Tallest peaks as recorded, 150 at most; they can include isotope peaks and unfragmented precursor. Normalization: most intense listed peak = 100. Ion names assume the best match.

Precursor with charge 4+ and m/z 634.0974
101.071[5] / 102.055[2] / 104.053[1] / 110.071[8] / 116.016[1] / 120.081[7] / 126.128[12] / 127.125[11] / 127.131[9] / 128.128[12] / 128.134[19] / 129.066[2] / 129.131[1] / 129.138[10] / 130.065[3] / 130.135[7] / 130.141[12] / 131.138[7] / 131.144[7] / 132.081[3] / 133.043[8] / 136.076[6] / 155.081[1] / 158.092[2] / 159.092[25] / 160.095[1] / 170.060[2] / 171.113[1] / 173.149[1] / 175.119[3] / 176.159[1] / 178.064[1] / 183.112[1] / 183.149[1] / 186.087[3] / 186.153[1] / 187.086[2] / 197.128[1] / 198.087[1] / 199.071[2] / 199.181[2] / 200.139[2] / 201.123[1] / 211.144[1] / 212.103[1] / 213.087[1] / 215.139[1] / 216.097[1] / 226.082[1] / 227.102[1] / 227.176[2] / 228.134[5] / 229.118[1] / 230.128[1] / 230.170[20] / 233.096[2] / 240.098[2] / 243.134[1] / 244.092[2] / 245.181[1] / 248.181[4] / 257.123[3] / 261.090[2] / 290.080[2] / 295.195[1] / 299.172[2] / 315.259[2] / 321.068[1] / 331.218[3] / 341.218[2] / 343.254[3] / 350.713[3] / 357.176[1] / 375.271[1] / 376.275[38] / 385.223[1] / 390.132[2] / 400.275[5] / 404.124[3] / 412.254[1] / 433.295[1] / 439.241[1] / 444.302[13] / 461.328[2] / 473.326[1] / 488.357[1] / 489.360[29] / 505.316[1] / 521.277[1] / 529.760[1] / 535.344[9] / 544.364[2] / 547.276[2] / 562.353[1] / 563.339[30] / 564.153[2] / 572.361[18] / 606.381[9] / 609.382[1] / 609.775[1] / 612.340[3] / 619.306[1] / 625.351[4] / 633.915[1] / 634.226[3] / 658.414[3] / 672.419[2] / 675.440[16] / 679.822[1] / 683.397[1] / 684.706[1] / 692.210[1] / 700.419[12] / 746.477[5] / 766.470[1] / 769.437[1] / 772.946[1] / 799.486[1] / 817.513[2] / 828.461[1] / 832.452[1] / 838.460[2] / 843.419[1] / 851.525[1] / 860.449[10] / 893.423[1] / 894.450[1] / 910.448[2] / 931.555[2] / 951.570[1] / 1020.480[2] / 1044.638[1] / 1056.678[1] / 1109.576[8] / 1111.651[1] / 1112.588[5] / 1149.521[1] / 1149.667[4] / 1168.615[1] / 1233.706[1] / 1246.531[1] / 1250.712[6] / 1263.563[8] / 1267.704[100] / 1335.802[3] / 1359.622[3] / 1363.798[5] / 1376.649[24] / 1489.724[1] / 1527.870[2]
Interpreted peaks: 376.275 -> y1 | 489.360 -> y2 | 245.181 -> y2(2+) | 675.440 -> y3 | 746.477 -> y4 | 817.513 -> y5 | 931.555 -> y6 | 1044.638 -> y7 | 331.218 -> b1 | 444.302 -> b2 | 572.361 -> b3 | 700.419 -> b4 | 860.449 -> b5 | 1020.480 -> b6 | 1149.521 -> b7 | 1263.563 -> b8 | 1376.649 -> b9 | 1489.724 -> b10 | 658.414 -> y3-17 | 828.461 -> y12-18(2+) | 683.397 -> b4-17 | 843.419 -> b5-17 | 1246.531 -> b8-17 | 1359.622 -> b9-17 | 544.364 -> a3 | 832.452 -> a5 | 257.123 -> int NAA | 299.172 -> int LNA | 341.218 -> int NIL | 357.176 -> int ENI | 404.124 -> int C[Carbamidomethyl]EN | 412.254 -> int LLNA | 564.153 -> int C[Carbamidomethyl]C[Carbamidomethyl]EN | 101.071 -> imm Q | 102.055 -> imm E | 133.043 -> imm C(cam) | 159.092 -> imm W | 230.170 -> cleaved tag | 126.128 -> reporter ion | 127.125 -> reporter ion | 127.131 -> reporter ion | 128.128 -> reporter ion | 128.134 -> reporter ion | 129.131 -> reporter ion | 129.138 -> reporter ion | 130.135 -> reporter ion | 130.141 -> reporter ion | 131.138 -> reporter ion | 131.144 -> reporter ion | 160.095 -> imm W+i
Proposed peptide: [TMT6plex]-TIQQC[Carbamidomethyl]C[Carbamidomethyl]ENILLNAAWLK[TMT6plex] [high, 99%]
Formula: C106[13C]8H187N27[15N]2O31S2
Bonds covered: 16 of 16
Source protein: Puromycin-sensitive aminopeptidase (NPEPPS, P55786)
Position in protein: 883-899
Organism: Homo sapiens
Precursor neutral mass: 2532.360 Da

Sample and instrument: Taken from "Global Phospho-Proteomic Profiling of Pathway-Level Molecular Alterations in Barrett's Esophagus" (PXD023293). The sample derives from Homo sapiens. Experimental condition: material: esophageal biopsy; multiplexed: Barrett's esophagus, paired adjacent normal and non-Barrett's control biopsies. The digestion used trypsin. Analysis was carried out on Q Exactive HF-X. Processing: isotope clusters collapsed and converted to charge 1; other peaks left as measured.